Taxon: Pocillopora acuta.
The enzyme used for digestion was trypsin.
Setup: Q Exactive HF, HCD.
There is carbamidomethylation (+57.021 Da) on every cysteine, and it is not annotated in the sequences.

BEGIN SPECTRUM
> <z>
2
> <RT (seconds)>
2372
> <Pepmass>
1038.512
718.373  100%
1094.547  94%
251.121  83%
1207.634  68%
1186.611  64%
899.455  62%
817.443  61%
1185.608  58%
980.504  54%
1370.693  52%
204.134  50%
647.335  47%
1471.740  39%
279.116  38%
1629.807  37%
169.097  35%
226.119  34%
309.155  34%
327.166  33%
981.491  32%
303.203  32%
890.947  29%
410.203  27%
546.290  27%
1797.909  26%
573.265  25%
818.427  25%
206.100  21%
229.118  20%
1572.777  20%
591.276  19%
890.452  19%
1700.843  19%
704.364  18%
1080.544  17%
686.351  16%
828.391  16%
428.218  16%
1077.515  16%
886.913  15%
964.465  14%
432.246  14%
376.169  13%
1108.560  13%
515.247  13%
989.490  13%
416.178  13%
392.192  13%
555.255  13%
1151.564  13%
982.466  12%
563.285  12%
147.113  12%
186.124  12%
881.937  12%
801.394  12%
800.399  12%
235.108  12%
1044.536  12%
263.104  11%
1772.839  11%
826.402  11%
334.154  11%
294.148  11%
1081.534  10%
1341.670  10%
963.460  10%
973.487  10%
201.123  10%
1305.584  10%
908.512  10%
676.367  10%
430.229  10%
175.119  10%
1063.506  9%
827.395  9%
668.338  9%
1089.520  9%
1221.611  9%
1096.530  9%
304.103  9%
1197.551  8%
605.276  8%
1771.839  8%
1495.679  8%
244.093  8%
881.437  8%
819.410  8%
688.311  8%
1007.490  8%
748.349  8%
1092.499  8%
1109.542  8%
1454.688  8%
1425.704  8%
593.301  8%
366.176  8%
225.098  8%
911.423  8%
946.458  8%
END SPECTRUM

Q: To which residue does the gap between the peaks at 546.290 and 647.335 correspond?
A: Observed difference: 101.045. Matching residue: threonine (T). Residue mass: 101.048.

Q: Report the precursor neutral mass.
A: 2075.009 Da, which is the difference m/z − 1.00728 multiplied by 2.

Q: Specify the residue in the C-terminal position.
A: Residue: lysine (K).

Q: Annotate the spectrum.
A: y1 (147.113), y2 (204.134), y3 (303.203), y4 (432.246), y5 (546.290), y6 (647.335), y7 (718.373), y8 (817.443), y9 (980.504), y10 (1094.547), y11 (1207.634), y12 (1370.693), y13 (1471.740), y14 (1572.777), y15 (1629.807), y16 (1700.843), y17 (1797.909), y17^2 (899.455), b2 (279.116), b3 (376.169), b6 (605.276), b9 (982.466), y2-18 (186.124), y10-17 (1077.515), y17-18^2 (890.452), y17-17^2 (890.947), b7-18 (688.311), b9-18 (964.465), a2 (251.121), PA internal (169.097), EV-28 internal (201.123), PAG internal (226.119), EV internal (229.118), NE internal (244.093), PAGT internal (327.166), ATNE internal (416.178), PAGTTY internal (591.276)

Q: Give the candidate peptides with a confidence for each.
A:
1. MFPAGTTYLNYVATNEVGK | 99%